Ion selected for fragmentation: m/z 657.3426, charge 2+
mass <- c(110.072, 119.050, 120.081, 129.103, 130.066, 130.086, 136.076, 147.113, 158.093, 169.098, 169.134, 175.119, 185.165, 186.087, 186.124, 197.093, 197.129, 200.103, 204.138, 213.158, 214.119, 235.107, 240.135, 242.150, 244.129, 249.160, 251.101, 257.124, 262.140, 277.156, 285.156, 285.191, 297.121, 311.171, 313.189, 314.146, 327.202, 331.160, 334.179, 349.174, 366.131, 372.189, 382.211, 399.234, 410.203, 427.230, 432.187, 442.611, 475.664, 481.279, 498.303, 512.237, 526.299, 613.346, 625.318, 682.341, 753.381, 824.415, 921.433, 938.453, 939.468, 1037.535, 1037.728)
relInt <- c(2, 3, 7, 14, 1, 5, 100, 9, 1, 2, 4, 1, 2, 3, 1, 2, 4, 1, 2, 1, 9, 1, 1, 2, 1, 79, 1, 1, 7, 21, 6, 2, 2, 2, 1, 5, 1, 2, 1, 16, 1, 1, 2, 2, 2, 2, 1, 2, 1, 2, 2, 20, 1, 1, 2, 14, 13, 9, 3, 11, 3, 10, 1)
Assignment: YIVNAAGLYSDK [0.99]
PTMs: none
Calculated monoisotopic mass: 1312.6663 Da
Measured neutral mass: 1312.671 Da
Residues whose order the peaks leave open: Y1-I2
Marked peaks:
immonium Y: 136.076
a2: 249.160
b2: 277.156
y4: 512.237
y3: 349.174
y6: 682.341
y1-H2O: 129.103
y7: 753.381
y9: 938.453
y10: 1037.535
y8: 824.415
y1: 147.113
int. VN: 214.119
y2: 262.140
int. VNA: 285.156
int. NAAG: 314.146
y1-NH3: 130.086
int. NA: 186.087
y9-NH3: 921.433
y3-H2O: 331.160
y5: 625.318
int. AGL: 242.150
int. IV-CO: 185.165
y2-H2O: 244.129
int. VN-CO: 186.124
int. YS: 251.101
int. AAGL: 313.189
int. NAA: 257.124
int. IVN: 327.202
int. IV: 213.158
int. AAG: 200.103
int. NA-CO: 158.093
int. GLY: 334.179
int. YSD: 366.131

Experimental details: The sample: material: cell pellet. The proteins had been digested by trypsin. Spectrometer: Q Exactive.